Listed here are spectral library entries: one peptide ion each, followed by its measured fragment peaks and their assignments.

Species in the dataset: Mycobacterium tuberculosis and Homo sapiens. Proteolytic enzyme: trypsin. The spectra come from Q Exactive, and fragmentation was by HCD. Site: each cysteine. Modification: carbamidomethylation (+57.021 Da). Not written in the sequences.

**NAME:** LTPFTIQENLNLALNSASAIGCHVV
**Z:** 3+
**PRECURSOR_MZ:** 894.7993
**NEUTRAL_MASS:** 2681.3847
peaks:
110.071  6391 immonium H
120.081  9999 immonium F
126.055  1316
129.102  4636
136.075  3147
138.055  2300
141.102  1318
142.122  1459
143.118  1356
147.112  1396
157.133  1839
159.091  1445
171.112  1716
173.092  8910
183.112  2871
183.148  1618
185.128  1878
186.123  1588
187.143  5034 a2
200.139  5556
201.123  1411
202.082  2401
204.086  1836
209.139  1548
211.107  1975
211.143  1731
213.086  1980
215.139  4658 b2
217.133  3139
228.134  6596
237.135  2876
245.127  2656
253.081  1722
268.164  1499
283.143  4348
298.096  2173
299.172  1656 internal-NLA
311.171  1315
315.165  1360 internal-LNS
328.164  4577 internal-TPF-18
340.150  1798
342.178  1510 internal-NLN
346.174  4658 internal-TPF
354.212  4804 y3
355.118  4677 internal-GCH
423.186  4216
426.190  1478
440.209  1966
441.197  3039
441.249  1338 b4-18
454.185  5361 internal-GCHV
459.260  2741 b4
468.205  1988 internal-IGCH
472.249  2186
514.243  1734 y4
529.270  1998
536.271  2001
542.295  1617 b5-18
567.271  2480
571.264  8500 y5
579.316  1432
585.810  7455
638.312  1349
655.377  2340 b6-18
673.393  2243 b6
684.349  4350 y6
692.871  1423
695.331  2536
697.330  1438
712.360  1571
716.362  1584 internal-PFTIQE
725.339  1992
749.425  1323
755.383  3220 y7
796.382  1704
813.395  1496
830.402  2252
842.414  5634 y8
886.469  1698
913.461  4331 y9
943.484  1784
964.537  1359
993.498  1650
1000.487  3584 y10
1009.491  1455
1057.533  2900
1097.509  1897 y11-17
1114.530  4755 y11
1115.513  1921
1116.576  2367
1117.566  1528
1123.551  3147
1157.612  1476 b10
1170.620  2013
1174.594  1504
1210.579  1371 y12-17
1227.613  2868 y12
1236.631  3513
1271.659  2179 b11
1298.634  1504
END
Confidence in the match: 0.99

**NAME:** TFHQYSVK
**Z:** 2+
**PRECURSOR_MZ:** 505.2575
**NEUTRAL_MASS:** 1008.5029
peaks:
101.071  1305 immonium Q
101.107  365 immonium K
102.055  436
110.071  9999 immonium H
112.087  424
115.086  441
116.071  695
120.081  4047 immonium F
129.102  6889 y1-18
130.065  363
130.086  5756 y1-17
132.088  319
133.043  398
136.076  1870 immonium Y
138.066  521
141.101  325
143.117  799
144.087  174
147.112  5371 y1
155.092  1401
157.109  169
158.093  735
159.112  634
166.061  345
167.093  565
173.128  479
175.118  2361
176.106  779
177.102  861
187.143  436
189.069  299
197.128  375
199.180  329
203.118  362
212.118  180
217.136  328
219.112  548
221.108  199
221.128  7543 a2
226.154  380
229.101  386
231.112  294 b2-18
244.164  1645
245.129  332
246.126  1163
246.180  942 y2
248.113  460
249.097  825
249.122  312 b2
256.201  364
257.138  174 internal-FH-28
260.195  306
263.137  290
264.134  377 internal-QY-28
266.124  3125 internal-HQ
268.108  520
271.175  659
274.121  544
278.154  255
285.134  1117 internal-FH
288.135  261
292.129  490 internal-QY
324.145  562
325.155  326
333.212  1030 y3
336.162  335
361.149  756 internal-QYS-18
363.681  336
368.171  967 b3-18
379.161  595 internal-QYS
381.200  2558 y6^2+
386.181  1708 b3
394.150  448
400.142  181
403.206  445
411.177  1081
413.194  547 internal-FHQ
429.186  967 internal-HQY
454.734  459 y7^2+
460.217  178
477.237  384
496.275  1701 y4
498.207  1037
514.239  917 b4
515.292  429
516.222  961 internal-HQYS
587.291  380
597.275  792
606.323  775 y5-18
607.309  1182 y5-17
615.283  480
620.315  309
624.336  1520 y5
652.356  511
671.319  300
705.398  169
737.436  746
746.323  422 b6-18
761.391  1745 y6
834.429  315
END
Confidence in the match: 0.99